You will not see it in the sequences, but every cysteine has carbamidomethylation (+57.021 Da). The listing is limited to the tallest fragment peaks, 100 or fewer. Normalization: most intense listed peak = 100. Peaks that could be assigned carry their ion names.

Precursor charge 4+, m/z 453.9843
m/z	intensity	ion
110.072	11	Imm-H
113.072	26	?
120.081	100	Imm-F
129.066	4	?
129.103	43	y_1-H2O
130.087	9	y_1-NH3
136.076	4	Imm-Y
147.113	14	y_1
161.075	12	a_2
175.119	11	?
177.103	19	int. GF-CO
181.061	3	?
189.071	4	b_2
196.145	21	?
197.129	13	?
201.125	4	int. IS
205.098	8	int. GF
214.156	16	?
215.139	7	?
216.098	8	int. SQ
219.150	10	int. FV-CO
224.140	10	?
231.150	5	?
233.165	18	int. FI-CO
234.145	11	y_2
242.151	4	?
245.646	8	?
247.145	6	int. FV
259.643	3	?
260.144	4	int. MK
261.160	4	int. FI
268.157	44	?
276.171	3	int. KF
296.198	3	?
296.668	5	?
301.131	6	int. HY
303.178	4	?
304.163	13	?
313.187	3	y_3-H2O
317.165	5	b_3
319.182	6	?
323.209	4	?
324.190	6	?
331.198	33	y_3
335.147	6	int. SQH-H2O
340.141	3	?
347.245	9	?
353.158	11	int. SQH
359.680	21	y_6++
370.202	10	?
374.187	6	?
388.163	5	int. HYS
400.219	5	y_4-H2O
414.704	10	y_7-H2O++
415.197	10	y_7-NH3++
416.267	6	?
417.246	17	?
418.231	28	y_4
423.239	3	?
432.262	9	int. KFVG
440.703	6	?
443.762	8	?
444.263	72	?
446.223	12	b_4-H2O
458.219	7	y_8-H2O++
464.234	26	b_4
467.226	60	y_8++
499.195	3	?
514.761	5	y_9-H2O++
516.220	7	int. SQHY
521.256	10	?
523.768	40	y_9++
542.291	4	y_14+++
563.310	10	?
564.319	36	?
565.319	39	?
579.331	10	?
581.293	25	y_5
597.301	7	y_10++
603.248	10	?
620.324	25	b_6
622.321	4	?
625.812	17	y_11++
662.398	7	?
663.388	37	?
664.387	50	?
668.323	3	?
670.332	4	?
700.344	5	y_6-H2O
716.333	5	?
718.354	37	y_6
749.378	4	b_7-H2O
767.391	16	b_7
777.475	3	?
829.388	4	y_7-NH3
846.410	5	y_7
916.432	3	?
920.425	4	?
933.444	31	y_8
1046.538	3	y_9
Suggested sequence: GMKFVGFISQHYSPSK
Match probability: 99%
Modifications: none
Molecular formula: C84H125N21O22S
Calculated monoisotopic mass: 1811.9029 Da
Mass error: +2.9 ppm
Explained intensity: 57%
Bonds covered: 14 of 15
Protein match: Raftlin-2 (RFTN2, Q52LD8)
Residues: 154-169
Measured neutral mass: 1811.908 Da

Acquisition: This sample is of Homo sapiens origin. Digestion was done with trypsin. Spectra were acquired by HCD fragmentation.